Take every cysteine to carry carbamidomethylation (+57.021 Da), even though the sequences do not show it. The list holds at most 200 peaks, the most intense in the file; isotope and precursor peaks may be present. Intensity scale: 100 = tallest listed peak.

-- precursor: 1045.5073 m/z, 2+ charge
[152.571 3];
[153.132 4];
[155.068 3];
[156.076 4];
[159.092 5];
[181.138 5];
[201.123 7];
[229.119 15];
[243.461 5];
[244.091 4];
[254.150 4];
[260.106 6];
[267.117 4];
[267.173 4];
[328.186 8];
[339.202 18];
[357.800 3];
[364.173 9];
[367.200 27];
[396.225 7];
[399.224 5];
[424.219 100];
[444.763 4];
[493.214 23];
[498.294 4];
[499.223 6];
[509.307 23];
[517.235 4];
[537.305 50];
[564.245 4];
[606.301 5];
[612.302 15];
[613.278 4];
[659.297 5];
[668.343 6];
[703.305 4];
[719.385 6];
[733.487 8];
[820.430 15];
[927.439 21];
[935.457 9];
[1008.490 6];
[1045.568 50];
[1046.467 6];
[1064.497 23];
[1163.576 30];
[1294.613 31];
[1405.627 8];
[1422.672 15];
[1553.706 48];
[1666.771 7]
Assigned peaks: 424.219 is b5, 537.305 is b6, 1553.706 is y13, 1294.613 is y11, 1163.576 is y10, 367.200 is b4, 1064.497 is y9, 493.214 is y4, 509.307 is a6, 927.439 is b9, 339.202 is a4, 229.119 is int. VE, 820.430 is y7, 1422.672 is y12, 364.173 is y3, 935.457 is y8, 1405.627 is y12-NH3, 201.123 is int. VE-CO, 396.225 is a5, 1666.771 is y14, 1008.490 is b10-H2O, 668.343 is b7, 719.385 is y6, 260.106 is int. MQ, 606.301 is y5, 156.076 is y1
Peptide: [-17.0265]-QAALGIMQMVEDTLIEHAH (confidence 99%)
PTMs: cyclisation to pyroglutamate on the N-terminus; Theoretical neutral mass: 2088.9972 Da; Precursor mass error: +1.3 ppm; Share of listed intensity explained: 75%; Bonds covered: 14 of 18; Protein match: Insulin-degrading enzyme (IDE, P14735); Location: 736-754; Order taken from the database: Q1-L4, H17-A18

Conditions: Species sampled: Homo sapiens. Sample conditions: strain: HCA2-hTert; material: primary fibroblasts; genotype: ATG7 knockout; treatment: heavy SILAC labeling (13C6 Arg, 13C6 Lys); time: 6 days of labeling; medium: SILAC MEM with 15% dialyzed FBS; setting: confluent quiescent culture. Fragmentation | HCD.